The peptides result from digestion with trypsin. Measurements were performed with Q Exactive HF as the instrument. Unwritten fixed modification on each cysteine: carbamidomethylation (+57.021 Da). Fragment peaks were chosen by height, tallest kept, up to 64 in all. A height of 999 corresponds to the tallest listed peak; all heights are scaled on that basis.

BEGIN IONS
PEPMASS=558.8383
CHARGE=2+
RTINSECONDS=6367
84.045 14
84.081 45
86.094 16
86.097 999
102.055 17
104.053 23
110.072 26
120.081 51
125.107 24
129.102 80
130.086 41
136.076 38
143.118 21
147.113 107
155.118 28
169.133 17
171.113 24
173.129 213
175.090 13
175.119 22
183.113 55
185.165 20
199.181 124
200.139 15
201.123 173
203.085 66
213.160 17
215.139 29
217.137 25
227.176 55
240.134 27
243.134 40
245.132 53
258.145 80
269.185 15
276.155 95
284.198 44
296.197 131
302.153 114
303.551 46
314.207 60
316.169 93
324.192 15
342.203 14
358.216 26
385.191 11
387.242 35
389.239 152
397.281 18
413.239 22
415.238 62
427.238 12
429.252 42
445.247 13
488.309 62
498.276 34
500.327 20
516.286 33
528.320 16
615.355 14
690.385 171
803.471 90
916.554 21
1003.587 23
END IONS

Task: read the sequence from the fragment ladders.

The precursor ion at m/z 558.8383 carries charge 2+, so its neutral mass is 1115.662 Da.

The y-ion series, read from the C-terminus, with a start of 19.018 (water plus a proton):
y1 147.113: +128.095 = K
y2 276.155: +129.042 = E
y3 389.239: +113.084 = L/I
y4 488.309: +99.070 = V
y6 690.385: +202.076 = maybe A + M, or D + S, or T + T; order not shown
y7 803.471: +113.086 = L/I
y8 916.554: +113.083 = L/I
y9 1003.587: +87.033 = S
Last y ion to MH+: 113.08 = L/I

From a start of one proton (1.007), the b ions read from the N-terminal end:
b2 201.123: +200.116 = maybe L/I + S, or T + V; order not shown
b3 314.207: +113.084 = L/I

Sequence with mass gaps: LSLL[202.076 Da]VLEK. Each L may be isoleucine.

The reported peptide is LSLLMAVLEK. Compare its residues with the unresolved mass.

MA accounts for the 202.076 gap (calc. 202.078).
Total: 1115.662 Da calculated, 1115.662 Da from the precursor.

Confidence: almost certain, 99%
Fragment matches: imm E-H2O (84.045); imm K-NH3 (84.081); imm L/I (86.097); imm E (102.055); imm M (104.053); y(1)-H2O (129.102); y(1)-NH3 (130.086); AV-CO internal (143.118); y(1) (147.113); AV internal (171.113); a(2) (173.129); MA-CO internal (175.090); b(2)-H2O (183.113); VL-CO internal (185.165); LL-CO internal (199.181); b(2) (201.123); MA internal (203.085); VL internal (213.160); LE-CO internal (215.139); LM-CO internal (217.137); LL internal (227.176); LE internal (243.134); LM internal (245.132); y(2)-H2O (258.145); y(2) (276.155); AVL internal (284.198); b(3)-H2O (296.197); MAV internal (302.153); b(3) (314.207); LMA internal (316.169); VLE-H2O internal (324.192); VLE internal (342.203); LLM internal (358.216); y(3) (389.239); AVLE internal (413.239); LMAV internal (415.238); LLMA internal (429.252); SLLM internal (445.247); y(4) (488.309); y(6) (690.385); y(7) (803.471); y(8) (916.554); y(9) (1003.587)